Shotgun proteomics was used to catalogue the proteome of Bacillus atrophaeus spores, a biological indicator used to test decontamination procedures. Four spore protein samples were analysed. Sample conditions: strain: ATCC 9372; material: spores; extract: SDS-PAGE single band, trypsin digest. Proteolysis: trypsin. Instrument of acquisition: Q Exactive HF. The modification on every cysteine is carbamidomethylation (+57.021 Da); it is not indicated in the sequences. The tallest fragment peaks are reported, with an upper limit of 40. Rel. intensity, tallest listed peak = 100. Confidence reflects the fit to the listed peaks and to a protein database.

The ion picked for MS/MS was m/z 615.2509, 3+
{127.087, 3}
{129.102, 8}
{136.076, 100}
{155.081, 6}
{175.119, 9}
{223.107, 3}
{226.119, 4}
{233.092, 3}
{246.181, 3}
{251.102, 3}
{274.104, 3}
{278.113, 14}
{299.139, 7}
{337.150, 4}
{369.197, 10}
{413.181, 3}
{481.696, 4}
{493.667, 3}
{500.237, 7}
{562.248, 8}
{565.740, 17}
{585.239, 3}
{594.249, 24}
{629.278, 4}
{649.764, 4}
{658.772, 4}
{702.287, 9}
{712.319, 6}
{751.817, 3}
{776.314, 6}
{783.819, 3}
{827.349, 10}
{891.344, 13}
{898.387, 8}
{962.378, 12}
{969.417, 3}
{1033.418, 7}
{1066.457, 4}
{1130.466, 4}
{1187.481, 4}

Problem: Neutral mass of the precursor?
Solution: 1842.731 Da, i.e. (m/z − 1.00728) × 3.

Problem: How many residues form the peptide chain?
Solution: Length: 17 residues.

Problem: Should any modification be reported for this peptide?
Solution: Yep: oxidation on M12.

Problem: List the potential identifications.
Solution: GGYYSEGPAADM[Oxidation]EMGHR
Probability correct: 98%
Other possibilities: none in contention

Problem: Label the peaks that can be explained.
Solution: int GP-CO 127.087, imm. Y 136.076, int GP 155.081, y1 175.119, int YS-CO 223.107, int GPA 226.119, int YS-H2O 233.092, int YS 251.102, int SEG 274.104, b3 278.113, y3 369.197, y8^2 481.696, y4 500.237, y11-CH4SO^2 562.248, y10^2 565.740, y11-H2O^2 585.239, y11^2 594.249, y5 629.278, y12-H2O^2 649.764, y12^2 658.772, y13^2 702.287, y6-CH4SO 712.319, y14-CH4SO^2 751.817, y6 776.314, y14^2 783.819, y7-CH4SO 827.349, y7 891.344, y8-CH4SO 898.387, y8 962.378, y9-CH4SO 969.417, y9 1033.418, y10 1130.466, y11 1187.481